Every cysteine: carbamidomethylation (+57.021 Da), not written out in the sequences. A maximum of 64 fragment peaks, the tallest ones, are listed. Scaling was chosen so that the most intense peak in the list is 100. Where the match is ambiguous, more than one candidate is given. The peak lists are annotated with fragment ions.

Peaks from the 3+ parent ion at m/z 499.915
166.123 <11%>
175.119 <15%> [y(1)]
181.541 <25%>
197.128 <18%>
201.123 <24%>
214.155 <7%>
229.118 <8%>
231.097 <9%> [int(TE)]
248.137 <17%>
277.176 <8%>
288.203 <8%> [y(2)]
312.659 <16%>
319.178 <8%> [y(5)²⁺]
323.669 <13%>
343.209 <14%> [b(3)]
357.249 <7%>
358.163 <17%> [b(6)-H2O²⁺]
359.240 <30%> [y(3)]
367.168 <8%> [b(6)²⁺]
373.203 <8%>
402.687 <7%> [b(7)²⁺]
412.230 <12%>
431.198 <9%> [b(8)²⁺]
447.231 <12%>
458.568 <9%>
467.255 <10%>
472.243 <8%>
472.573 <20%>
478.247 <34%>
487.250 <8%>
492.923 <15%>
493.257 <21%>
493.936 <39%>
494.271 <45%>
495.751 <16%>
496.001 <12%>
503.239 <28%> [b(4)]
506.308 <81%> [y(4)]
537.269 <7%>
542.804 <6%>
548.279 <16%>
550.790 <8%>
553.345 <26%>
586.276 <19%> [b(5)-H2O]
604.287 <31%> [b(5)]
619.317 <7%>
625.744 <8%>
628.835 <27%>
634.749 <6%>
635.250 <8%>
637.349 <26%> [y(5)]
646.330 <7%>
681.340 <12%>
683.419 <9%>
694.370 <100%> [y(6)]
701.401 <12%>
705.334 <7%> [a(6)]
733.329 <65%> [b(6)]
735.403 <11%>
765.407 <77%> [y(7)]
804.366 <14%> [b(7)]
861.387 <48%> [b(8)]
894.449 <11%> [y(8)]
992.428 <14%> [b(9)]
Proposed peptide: RSVCTEAGMFAIR (confidence 99%)
PTMs: only the fixed ones
Chemical formula: C62H104N20O19S2
Calculated monoisotopic mass: 1496.7228 Da
Explained intensity: 52%
Cleavages seen: 10 of 12
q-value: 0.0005
Source protein: 26S proteasome regulatory subunit 7 (PSMC2, P35998)
Organism: Homo sapiens
Specificity: one end was not made by the enzyme
Stretches of unproven order: R1-V3

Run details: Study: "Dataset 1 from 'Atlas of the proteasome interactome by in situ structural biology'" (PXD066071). Origin (species): Homo sapiens. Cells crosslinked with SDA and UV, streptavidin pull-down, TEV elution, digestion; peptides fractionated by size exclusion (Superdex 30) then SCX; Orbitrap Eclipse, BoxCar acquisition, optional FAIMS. Recorded for this sample: treatment: in situ SDA crosslinking with UV; fraction: SEC fraction 10. The sample was digested using trypsin. Instrument used: Orbitrap Eclipse.